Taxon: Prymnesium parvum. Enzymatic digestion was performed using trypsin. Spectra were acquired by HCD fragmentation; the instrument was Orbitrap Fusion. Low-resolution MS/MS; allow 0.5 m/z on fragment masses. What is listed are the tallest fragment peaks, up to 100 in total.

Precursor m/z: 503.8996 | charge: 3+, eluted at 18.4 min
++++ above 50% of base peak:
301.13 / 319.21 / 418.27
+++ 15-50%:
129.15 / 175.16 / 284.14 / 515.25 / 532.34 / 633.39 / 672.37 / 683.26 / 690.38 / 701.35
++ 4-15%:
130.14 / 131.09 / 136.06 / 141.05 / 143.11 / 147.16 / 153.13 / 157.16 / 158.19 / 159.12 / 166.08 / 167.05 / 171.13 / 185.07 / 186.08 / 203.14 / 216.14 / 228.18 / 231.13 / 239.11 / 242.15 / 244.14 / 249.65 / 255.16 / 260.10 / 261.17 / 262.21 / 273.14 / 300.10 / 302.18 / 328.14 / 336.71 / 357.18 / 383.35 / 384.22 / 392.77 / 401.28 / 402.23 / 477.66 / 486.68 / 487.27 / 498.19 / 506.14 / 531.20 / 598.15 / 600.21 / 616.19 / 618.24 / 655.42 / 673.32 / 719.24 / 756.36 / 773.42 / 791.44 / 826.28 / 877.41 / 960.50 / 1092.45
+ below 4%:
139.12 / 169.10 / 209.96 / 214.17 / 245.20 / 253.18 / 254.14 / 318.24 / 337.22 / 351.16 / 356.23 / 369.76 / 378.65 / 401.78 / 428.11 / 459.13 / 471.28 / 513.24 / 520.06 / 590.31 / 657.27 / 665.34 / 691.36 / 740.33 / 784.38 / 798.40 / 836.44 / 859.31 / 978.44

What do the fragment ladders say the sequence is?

With m/z 503.8996 and charge 3+, the precursor has a neutral mass of 1508.677 Da.

y ions: C-terminus first, starting mass water plus a proton (19.018):
y1 175.16: +156.14 = R
y2 262.21: +87.05 = S
y3 319.21: +57.00 = G
y4 418.27: +99.06 = V
y5 532.34: +114.07 = N
y6 633.39: +101.05 = T
y7 690.38: +56.99 = G
y8 791.44: +101.06 = T
Between the last y ion and the whole peptide (MH+): 718.24 = a stretch of undetermined residues

b series | from N-terminus | start H+ (1.007):
b2 301.13: +300.12 = possibly H + Y, or N + W (order not shown)
b3 402.23: +101.10 = T
b4 531.20: +128.97 = E
b5 618.24: +87.04 = S
b6 719.24: +101.00 = T
b8 877.41: +158.17 = possibly A + S, or G + T (order not shown)
b9 978.44: +101.03 = T
b10 1092.45: +114.01 = N

These steps get as far as [gap 300.12]TESTTGTNVGSR, leaving the gaps open.

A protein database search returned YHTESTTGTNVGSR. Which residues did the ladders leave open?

300.12 = YH (calculated 300.122)
Whole peptide: calculated 1508.686 Da, measured 1508.677.

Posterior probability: 99%
Interpreted peaks: 136.06 = immonium Y, 157.16 = y1-H2O, 175.16 = y1, 244.14 = y2-H2O, 262.21 = y2, 273.14 = a2, 301.13 = b2, 319.21 = y3, 336.71 = y7-H2O++, 384.22 = b3-H2O, 401.28 = y4-NH3, 402.23 = b3, 418.27 = y4, 513.24 = b4-H2O, 515.25 = y5-NH3, 531.20 = b4, 532.34 = y5, 600.21 = b5-H2O, 618.24 = b5, 633.39 = y6, 672.37 = y7-H2O, 690.38 = y7, 701.35 = b6-H2O, 719.24 = b6, 773.42 = y8-H2O, 791.44 = y8, 877.41 = b8, 978.44 = b9, 1092.45 = b10